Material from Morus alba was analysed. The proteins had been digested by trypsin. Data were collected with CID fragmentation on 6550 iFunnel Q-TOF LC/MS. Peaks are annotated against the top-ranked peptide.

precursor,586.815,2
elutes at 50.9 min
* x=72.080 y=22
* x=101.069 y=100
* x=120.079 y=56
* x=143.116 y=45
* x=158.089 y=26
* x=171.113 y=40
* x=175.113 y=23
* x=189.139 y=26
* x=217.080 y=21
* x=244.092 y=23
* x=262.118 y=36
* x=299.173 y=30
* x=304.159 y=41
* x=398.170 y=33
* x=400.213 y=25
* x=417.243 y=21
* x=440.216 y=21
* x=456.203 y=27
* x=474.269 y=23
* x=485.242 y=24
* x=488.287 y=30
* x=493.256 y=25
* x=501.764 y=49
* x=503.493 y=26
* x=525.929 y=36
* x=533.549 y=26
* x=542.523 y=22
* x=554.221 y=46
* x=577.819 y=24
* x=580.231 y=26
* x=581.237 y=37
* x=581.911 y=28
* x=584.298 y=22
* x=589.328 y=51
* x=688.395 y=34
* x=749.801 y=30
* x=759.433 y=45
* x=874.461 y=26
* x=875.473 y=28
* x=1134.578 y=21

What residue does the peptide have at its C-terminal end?
The residue is arginine (R).

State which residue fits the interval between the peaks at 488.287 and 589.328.
Observed difference: 101.041. Matching residue: threonine (T). Residue mass: 101.048.

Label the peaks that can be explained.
{"y2 +ER": 304.159, "y3 +I": 417.243, "y4 +A": 488.287, "y5 +T": 589.328, "y6 +V": 688.395, "y7 +A": 759.433, "y8 +D": 874.461, "y9^2+ +Q": 501.764, "b2 +GL": 171.113, "b3 +Q": 299.173, "b5 +DA": 485.242, "b6 +V": 584.298, "y3-17": 400.213, "y9-17^2+": 493.256, "a2": 143.116, "p-18^2+": 577.819, "internal QD": 244.092, "imm V": 72.080, "imm Q": 101.069}

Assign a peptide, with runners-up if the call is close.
{"GLQDAVTAIER": 0.90}

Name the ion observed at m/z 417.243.
The annotation at m/z 417.243 is y3, which stands for the last 3 residues (IER), charge 1+.